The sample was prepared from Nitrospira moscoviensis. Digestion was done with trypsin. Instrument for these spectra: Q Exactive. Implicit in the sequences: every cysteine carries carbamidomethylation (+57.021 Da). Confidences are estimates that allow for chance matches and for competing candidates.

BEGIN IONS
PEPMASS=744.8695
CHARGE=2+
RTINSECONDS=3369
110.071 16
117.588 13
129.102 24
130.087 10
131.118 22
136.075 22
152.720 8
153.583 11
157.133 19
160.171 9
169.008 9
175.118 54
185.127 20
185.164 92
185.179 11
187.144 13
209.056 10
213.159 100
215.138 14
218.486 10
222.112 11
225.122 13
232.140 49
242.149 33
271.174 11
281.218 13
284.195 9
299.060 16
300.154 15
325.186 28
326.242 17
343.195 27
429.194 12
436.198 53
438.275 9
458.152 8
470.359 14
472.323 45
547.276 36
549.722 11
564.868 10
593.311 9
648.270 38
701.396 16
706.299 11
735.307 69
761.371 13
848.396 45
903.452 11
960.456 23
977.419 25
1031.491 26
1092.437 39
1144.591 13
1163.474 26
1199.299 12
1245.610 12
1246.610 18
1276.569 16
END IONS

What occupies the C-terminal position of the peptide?
Arginine, symbol R.

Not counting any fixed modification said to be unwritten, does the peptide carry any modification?
No modification to report.

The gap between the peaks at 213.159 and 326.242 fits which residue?
A gap of 113.083 fits leucine or isoleucine (L/I), residue mass 113.084.

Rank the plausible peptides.
LVLADEISPDTCR
Probability correct: 99%

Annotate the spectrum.
175.118 [y1] | 185.164 [a2] | 213.159 [b2] | 284.195 [int(VLA)] | 300.154 [int(LAD)] | 326.242 [b3] | 429.194 [int(LADE)] | 436.198 [y3] | 648.270 [y5] | 735.307 [y6] | 848.396 [y7] | 977.419 [y8] | 1276.569 [y11]

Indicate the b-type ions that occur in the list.
b2 and b3.

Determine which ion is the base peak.
m/z 213.159 is due to b2, that is, the first 2 residues (LV), charge 1+.

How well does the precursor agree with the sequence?
A theoretical m/z of 744.8718 puts the error at -3.1 ppm.

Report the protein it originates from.
Phosphoribosylaminoimidazole-succinocarboxamide synthase (purC, A0A0K2G9W0), residues 188 to 200.